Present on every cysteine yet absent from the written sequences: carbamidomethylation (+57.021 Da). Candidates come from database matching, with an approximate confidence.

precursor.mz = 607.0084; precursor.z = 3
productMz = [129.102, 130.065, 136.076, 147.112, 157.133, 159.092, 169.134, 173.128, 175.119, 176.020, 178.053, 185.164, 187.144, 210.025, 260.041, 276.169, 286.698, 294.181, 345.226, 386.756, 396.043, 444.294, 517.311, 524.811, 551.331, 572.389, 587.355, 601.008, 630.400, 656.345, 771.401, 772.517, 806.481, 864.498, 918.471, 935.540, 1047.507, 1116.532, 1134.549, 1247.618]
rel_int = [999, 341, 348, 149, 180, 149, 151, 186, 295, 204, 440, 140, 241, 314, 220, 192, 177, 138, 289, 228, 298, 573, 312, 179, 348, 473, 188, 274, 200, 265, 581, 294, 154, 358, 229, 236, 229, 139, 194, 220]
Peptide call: TRLGLDDFESLKVIGR (very strong)
Mods: none | Molecular formula: C80H135N23O25 | Calculated mass: 1817.9999 Da | Protein match: Serine/threonine-protein kinase 38-like (STK38L, Q9Y2H1) | Location: 83-98 | Neutral mass: 1818.003 Da | Order not fixed by the main ion series: T1-D7, I14-G15
Fragment matches:
- 175.119: y1
- 286.698: y5 2+
- 345.226: y3
- 386.756: y7 2+
- 444.294: y4
- 524.811: y9 2+
- 572.389: y5
- 601.008: parent-H2O 3+
- 771.401: b7
- 918.471: b8
- 1047.507: b9
- 1116.532: b10-H2O
- 1134.549: b10
- 1247.618: b11

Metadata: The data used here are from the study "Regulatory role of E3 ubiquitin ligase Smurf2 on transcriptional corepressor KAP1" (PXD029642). The biological source of the sample is Homo sapiens. Sample details: strain: HEK293T; material: cells; genotype: FLAG-KAP1 overexpression. Proteolytic enzyme: trypsin. Run on Q Exactive, fragmented with HCD.